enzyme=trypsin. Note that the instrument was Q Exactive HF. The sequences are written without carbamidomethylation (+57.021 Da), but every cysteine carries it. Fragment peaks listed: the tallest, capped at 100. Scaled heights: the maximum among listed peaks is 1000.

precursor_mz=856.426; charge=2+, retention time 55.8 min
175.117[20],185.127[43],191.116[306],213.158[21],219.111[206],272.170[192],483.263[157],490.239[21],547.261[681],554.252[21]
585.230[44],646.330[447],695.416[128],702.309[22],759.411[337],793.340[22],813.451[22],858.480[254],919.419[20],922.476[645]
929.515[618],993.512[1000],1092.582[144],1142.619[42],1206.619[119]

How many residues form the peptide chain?
16 residues long.

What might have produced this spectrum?
AFEGTNVAYLVGAM[Oxidation]PR [0.99]

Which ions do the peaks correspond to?
y(9) at 993.512 | y(5) at 547.261 | y(8) at 922.476 | y(9)-CH4SO at 929.515 | y(6) at 646.330 | y(7) at 759.411 | a(2) at 191.116 | y(8)-CH4SO at 858.480 | b(2) at 219.111 | y(2) at 272.170 | y(5)-CH4SO at 483.263 | y(10) at 1092.582 | y(7)-CH4SO at 695.416 | y(11) at 1206.619 | y(11)-CH4SO at 1142.619 | b(7)-NH3 at 702.309 | y(4) at 490.239 | int. LV at 213.158 | y(1) at 175.117

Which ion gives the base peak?
m/z 993.512 = y(9); the last 9 residues (AYLVGAMPR), charge 1+.

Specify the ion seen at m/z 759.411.
m/z 759.411: y(7), the last 7 residues (LVGAMPR), charge 1+.

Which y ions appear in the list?
y1, y2, y4, y5, y6, y7, y8, y9, y10 and y11.